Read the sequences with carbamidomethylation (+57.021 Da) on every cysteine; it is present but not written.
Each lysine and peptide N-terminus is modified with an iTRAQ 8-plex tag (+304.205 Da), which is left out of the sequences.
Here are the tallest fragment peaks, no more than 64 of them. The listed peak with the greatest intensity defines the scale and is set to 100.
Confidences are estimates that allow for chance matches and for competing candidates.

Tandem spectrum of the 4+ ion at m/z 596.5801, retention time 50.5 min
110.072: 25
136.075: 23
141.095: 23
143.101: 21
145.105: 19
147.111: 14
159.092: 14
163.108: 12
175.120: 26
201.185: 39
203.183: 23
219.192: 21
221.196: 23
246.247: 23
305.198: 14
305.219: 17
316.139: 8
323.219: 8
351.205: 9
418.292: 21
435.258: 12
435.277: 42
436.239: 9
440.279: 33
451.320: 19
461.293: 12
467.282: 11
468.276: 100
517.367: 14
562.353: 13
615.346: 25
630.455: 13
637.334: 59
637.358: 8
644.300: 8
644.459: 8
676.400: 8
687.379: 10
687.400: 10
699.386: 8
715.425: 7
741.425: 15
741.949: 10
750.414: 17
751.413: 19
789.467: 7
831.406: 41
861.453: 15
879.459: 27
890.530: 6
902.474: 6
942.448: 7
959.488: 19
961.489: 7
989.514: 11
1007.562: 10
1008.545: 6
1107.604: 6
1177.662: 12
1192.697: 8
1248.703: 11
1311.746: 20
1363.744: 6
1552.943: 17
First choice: YFTDAGLKELSDFLR (almost certain)
Theoretical neutral mass: 2382.3045 Da
Precursor mass error: -5.5 ppm
Matched intensity: 43%
Backbone bonds with an ion: 11 of 14
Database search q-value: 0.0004
Source protein: eIF5-mimic protein 1 (Bzw2, Q91VK1)
Protein positions: 233-247
Organism: Mus musculus
Measured neutral mass: 2382.291 Da
Assignments: 136.08 = immonium Y; 175.12 = y1; 435.28 = y3; 440.28 = a1; 468.28 = b1; 562.35 = int KE; 615.35 = b2; 637.33 = y5; 741.43 = y10^2+; 750.41 = y6; 831.41 = b4; 861.45 = y7-H2O; 879.46 = y7; 902.47 = b5; 959.49 = b6; 1311.75 = y8

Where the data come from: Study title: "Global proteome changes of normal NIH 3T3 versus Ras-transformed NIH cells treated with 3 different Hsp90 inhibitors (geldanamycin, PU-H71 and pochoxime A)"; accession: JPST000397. Origin (species): Mus musculus. Conditions of this sample: material: cultured fibroblast cells; time: 24 h treatment; medium: DMEM with 10% fetal bovine serum; mixed in run: normal NIH-3T3 and Ras-transformed NIH-3T3 cells treated with vehicle (DMSO), geldanamycin, PU-H71 or pochoxime A. The sample was digested using trypsin. MS/MS acquired on TripleTOF 5600.